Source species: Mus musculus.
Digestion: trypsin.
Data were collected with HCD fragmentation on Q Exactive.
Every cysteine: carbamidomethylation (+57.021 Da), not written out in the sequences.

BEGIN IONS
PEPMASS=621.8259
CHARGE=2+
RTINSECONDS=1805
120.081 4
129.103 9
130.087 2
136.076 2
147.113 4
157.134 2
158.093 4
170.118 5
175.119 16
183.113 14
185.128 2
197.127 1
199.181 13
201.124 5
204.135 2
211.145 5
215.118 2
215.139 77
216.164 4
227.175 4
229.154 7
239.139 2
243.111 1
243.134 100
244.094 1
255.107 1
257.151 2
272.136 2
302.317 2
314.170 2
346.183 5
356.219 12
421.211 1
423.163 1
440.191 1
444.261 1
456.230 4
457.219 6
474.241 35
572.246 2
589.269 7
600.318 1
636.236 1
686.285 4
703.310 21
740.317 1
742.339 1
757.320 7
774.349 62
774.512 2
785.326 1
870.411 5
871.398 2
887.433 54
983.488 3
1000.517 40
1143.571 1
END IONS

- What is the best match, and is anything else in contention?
  VE(me)IIANDQGNR
Chance of being right: 90%

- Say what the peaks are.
  243.134 b2
215.139 a2
774.349 y7
887.433 y8
1000.517 y9
474.241 y4
703.310 y6
175.119 y1
199.181 int. II-CO
356.219 b3
229.154 int. E(me)I-CO
589.269 y5
757.320 y7-NH3
457.219 y4-NH3
870.411 y8-NH3
346.183 y3
686.285 y6-NH3
456.230 y4-H2O
158.093 y1-NH3
227.175 int. II
983.488 y9-NH3
257.151 int. E(me)I
272.136 y2-NH3
239.139 int. E(me)I-H2O
157.134 int. IA-CO
572.246 y5-NH3
185.128 int. IA
1143.571 y10
244.094 int. DQ